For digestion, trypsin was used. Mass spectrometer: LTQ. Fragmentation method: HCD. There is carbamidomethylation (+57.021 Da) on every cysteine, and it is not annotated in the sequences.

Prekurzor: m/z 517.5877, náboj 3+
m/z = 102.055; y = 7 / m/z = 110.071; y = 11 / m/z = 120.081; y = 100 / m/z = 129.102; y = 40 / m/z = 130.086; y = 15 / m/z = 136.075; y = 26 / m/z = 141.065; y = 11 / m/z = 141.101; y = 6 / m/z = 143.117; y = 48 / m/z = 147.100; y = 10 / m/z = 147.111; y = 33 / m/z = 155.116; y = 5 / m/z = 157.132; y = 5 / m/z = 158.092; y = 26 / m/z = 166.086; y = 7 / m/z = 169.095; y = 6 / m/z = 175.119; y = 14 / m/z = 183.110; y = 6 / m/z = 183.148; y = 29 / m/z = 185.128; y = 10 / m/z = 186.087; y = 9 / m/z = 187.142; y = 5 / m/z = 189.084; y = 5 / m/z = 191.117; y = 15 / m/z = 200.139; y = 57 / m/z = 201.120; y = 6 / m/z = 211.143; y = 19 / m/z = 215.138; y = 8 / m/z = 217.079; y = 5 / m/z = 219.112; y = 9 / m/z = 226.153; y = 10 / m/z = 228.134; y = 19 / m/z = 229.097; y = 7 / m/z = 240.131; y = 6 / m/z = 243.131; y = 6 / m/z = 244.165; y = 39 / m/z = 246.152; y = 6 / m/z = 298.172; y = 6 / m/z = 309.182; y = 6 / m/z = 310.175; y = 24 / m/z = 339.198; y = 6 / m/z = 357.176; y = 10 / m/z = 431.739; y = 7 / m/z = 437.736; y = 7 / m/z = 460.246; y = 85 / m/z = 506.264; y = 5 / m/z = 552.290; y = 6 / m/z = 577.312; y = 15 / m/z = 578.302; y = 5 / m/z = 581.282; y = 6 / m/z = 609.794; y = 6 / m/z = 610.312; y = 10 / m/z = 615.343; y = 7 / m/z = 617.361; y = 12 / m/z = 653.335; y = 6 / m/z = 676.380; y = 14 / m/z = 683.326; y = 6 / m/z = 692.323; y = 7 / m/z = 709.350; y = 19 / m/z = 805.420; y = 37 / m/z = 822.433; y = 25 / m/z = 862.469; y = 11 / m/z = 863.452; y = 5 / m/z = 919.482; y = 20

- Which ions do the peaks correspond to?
  147.111 (y1 +K), 244.165 (y2 +P), 617.361 (y5 +PYL), 309.182 (y5^2), 552.290 (y9^2), 609.794 (y10^2 +D), 683.326 (y11^2 +F), 186.087 (b2 +NA), 129.102 (y1-H2O), 130.086 (y1-NH3), 226.153 (y2-H2O), 158.092 (a2), 102.055 (imm E), 120.081 (imm F), 136.075 (imm Y)

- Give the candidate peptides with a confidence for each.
    NAFDDEKNPYLPK	99%

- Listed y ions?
  y1, y2, y5, y9, y10 and y11.

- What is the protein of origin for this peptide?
  Asparagine synthetase [glutamine-hydrolyzing] 3 (ASN3, Q9LFU1), residues 431 to 443; the same sequence is also encoded elsewhere (other genes: 2).

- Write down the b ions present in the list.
  b2.

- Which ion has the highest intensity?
  The peak at m/z 120.081 comes from imm F, that is, the immonium ion of phenylalanine.